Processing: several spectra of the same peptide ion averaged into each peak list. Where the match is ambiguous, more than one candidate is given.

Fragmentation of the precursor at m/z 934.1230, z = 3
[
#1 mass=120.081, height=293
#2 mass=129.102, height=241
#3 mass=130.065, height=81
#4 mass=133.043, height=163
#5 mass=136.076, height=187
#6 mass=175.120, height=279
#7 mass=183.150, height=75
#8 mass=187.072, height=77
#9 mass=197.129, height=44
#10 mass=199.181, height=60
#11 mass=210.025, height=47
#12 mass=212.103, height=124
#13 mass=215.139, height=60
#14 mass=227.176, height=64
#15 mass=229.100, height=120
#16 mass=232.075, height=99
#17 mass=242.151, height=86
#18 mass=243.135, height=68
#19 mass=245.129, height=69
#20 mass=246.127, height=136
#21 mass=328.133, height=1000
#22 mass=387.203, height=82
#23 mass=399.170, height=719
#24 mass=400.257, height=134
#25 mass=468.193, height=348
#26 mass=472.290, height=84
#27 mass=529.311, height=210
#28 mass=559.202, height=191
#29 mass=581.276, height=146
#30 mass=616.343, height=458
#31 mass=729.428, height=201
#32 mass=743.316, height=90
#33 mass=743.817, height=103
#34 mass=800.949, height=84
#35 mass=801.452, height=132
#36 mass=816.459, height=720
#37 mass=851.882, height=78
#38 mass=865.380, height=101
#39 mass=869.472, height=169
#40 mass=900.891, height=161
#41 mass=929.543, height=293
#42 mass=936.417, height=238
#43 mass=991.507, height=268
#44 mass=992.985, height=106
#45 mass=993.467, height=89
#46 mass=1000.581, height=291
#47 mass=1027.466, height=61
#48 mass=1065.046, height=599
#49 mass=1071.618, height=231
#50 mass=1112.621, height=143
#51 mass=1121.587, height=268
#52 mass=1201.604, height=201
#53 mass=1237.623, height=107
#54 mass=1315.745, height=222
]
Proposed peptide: C[+39.9949]LAAC[+57.0215]IFDEHREPFAAISISGPISR (0.99)
PTMs: cyclised carbamidomethylation on C1 and carbamidomethylation on C5 | Calculated mass: 2799.3473 Da | Bonds covered: 17 of 24 | From protein: Transcriptional repressor IclR (iclR, P16528) | Protein positions: 222-246 | Order taken from the database: C1-A3, D8-E9, R11-E12, P13-F14, P22-S24
Interpreted peaks: 328.133 [b3]; 816.459 [y8]; 399.170 [b4]; 1065.046 [y19++]; 616.343 [y6]; 120.081 [immonium F]; 929.543 [y9]; 1000.581 [y10]; 175.120 [y1]; 1121.587 [y20++]; 991.507 [y18++]; 936.417 [b16++]; 1071.618 [y11]; 1315.745 [y13]; 529.311 [y5]; 1201.604 [y21++]; 729.428 [y7]; 559.202 [b5]; 869.472 [y16++]; 133.043 [immonium C(cam)]; 900.891 [b15++]; 801.452 [y15++ M+1]; 229.100 [a2]; 743.817 [b12++ M+1]; 865.380 [b14++]; 232.075 [internal-AC[+57.0215]]; 743.316 [b12++]; 800.949 [y15++]; 472.290 [y4]; 387.203 [internal-PFAA]; 245.129 [internal-PF]; 1027.466 [b18-H2O++]

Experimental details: Sample source (organism): Escherichia coli. Fragmentation method: HCD.